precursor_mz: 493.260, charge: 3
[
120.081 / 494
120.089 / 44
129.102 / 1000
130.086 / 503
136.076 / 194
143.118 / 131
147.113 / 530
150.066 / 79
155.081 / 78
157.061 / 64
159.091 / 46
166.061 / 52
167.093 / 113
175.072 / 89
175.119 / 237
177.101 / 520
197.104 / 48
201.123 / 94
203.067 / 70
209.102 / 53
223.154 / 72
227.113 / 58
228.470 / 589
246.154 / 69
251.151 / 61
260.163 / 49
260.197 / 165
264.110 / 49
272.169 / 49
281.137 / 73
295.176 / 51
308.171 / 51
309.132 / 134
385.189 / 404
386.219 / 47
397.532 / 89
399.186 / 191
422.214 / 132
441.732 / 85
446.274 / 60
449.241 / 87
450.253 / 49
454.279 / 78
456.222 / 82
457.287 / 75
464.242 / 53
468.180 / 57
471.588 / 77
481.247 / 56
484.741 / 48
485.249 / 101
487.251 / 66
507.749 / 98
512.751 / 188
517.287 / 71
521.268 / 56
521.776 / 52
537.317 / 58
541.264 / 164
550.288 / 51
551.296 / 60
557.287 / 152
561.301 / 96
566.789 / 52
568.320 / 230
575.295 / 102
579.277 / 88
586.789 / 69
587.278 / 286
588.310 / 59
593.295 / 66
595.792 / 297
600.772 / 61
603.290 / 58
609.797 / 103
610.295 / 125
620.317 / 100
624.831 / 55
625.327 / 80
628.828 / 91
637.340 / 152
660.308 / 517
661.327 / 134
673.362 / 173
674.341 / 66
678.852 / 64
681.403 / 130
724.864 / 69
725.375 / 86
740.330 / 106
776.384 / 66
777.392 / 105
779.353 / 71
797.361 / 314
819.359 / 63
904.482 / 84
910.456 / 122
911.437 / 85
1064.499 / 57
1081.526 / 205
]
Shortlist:
1) GFSRPDHLNGHIK | 99%
Formula: C65H100N22O18 | Source protein: POZ-, AT hook-, and zinc finger-containing protein 1 (PATZ1, Q9HBE1) | Location: 421-433 | Protein's organism: Homo sapiens | Residues whose order the peaks leave open: G1-F2, S3-D6
Assigned peaks: immonium F at 120.08, y1-H2O at 129.10, y1-NH3 at 130.09, y1 at 147.11, a2 at 177.10, y2 at 260.20, int. GHI at 308.17, int. NGH at 309.13, b7^2+ at 399.19, int. HLNG at 422.21, y4 at 454.28, int. SRPD at 456.22, parent-H2O^3+ at 487.25, b9^2+ at 512.75, b10^2+ at 541.26, y5-NH3 at 551.30, y5 at 568.32, b11^2+ at 609.80, b11^2+ isotope at 610.30, y11-NH3^2+ at 628.83, y11^2+ at 637.34, b6 at 660.31, y6 at 681.40, b7-H2O at 779.35, b7 at 797.36, b8 at 910.46, b10-NH3 at 1064.50, b10 at 1081.53

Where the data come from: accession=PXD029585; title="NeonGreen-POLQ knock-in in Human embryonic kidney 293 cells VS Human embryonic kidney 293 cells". The biological source of the sample is Homo sapiens. Sample conditions: strain: HEK-293T; material: nuclear extract; extract: mNeonGreen-Trap immunoprecipitation. The proteins underwent trypsin digestion. Measured on Orbitrap Exploris 480 (HCD).